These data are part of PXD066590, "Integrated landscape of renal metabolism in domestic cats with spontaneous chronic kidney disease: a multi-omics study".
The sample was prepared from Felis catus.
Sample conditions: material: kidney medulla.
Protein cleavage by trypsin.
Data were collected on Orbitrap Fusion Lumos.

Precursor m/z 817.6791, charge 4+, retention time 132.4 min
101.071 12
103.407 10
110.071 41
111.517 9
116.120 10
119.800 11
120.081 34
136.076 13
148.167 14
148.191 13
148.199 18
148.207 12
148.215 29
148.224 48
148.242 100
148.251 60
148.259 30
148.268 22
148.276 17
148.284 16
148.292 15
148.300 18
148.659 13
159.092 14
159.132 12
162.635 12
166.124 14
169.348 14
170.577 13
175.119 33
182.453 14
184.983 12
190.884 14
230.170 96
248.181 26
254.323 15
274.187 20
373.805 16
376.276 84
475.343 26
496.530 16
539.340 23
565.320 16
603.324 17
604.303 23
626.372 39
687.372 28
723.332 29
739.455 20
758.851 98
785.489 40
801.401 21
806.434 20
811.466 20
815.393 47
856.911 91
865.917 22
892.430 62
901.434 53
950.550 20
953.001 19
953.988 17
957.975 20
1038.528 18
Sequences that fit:
#1 [TMT6plex]-EYC[Carbamidomethyl]LGPTHEEAITALVASQQTLSYK[TMT6plex] (90%)
Modified residues: a TMT 6/10/11-plex tag on the N-terminus, carbamidomethylation on C3 and a TMT 6/10/11-plex tag on K25 | Chemical formula: C139[13C]8H233N33[15N]2O46S | Monoisotopic mass: 3266.6899 Da | Precursor error: -0.8 ppm | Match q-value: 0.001 | From protein: proline--tRNA ligase (PARS2, A0ABI7XYV7) | Protein positions: 161-185 | Species: Felis catus | Order not shown by the fragments: E1-E10, V16-T21
Fragment matches: 376.276 -> y1; 539.340 -> y2; 626.372 -> y3; 739.455 -> y4; 723.332 -> b10(2+); 758.851 -> b11(2+); 815.393 -> b12(2+); 865.917 -> b13(2+); 901.434 -> b14(2+); 957.975 -> b15(2+); 950.550 -> y6-H2O; 856.911 -> b13-H2O(2+); 892.430 -> b14-H2O(2+); 101.071 -> imm(Q); 110.071 -> imm(H); 136.076 -> imm(Y); 230.170 -> tag ion